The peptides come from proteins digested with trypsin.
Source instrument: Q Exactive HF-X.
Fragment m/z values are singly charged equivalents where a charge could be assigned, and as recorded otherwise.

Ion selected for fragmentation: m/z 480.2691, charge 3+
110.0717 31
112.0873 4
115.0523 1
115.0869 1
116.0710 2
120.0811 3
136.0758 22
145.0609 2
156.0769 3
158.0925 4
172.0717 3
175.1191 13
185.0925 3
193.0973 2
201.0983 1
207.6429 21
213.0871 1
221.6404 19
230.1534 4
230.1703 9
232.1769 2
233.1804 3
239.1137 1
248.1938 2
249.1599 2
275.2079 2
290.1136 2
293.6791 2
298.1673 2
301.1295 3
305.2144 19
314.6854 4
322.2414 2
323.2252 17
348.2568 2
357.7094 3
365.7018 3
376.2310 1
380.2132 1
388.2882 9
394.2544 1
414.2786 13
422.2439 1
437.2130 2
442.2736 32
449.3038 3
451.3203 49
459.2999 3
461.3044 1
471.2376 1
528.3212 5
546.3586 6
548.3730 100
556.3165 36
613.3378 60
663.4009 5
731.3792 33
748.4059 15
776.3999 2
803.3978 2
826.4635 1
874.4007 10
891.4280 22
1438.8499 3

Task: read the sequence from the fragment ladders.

In neutral form, the 3+ precursor at m/z 480.2691 has a mass of 1437.785 Da.

y fragments, read from the C-terminus, starting with one water and one proton (19.018):
y1 451.3203: +432.3025 = K(+304.21)
y2 548.3730: +97.0527 = P
y3 663.4009: +115.0279 = D
y4 826.4635: +163.0626 = Y
Mass difference, last y ion to MH+: 612.33 = a gap of unknown composition

b-ion ladder, read starting at the N-terminus, from a single proton (1.007):
b1 442.2736: +441.2663 = H with the terminal +304.21
b2 556.3165: +114.0429 = N
b3 613.3378: +57.0213 = G
b4 776.3999: +163.0621 = Y
b5 891.4280: +115.0281 = D
How far from the last b ion to MH+ minus water? 529.35 = perhaps K(+304.21) + P (order unknown)

The matching peptide is (+304.21)-HNGYDPK(+304.21); 1437.786 Da is its calculated mass.

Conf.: 0.99
Fragment annotation:
451.32 → y1 +K(+304.21)
548.37 → y2 +P
663.40 → y3 +D
826.46 → y4 +Y
442.27 → b1 +(+304.21)-H
221.64 → b1++
556.32 → b2 +N
613.34 → b3 +G
776.40 → b4 +Y
891.43 → b5 +D
298.17 → b3-H2O++
874.40 → b5-NH3
437.21 → b5-H2O++
414.28 → a1
528.32 → a2
748.41 → a4
172.07 → NG internal
185.09 → DP-CO internal
213.09 → DP internal
110.07 → immonium H
136.08 → immonium Y
305.21 → intact tag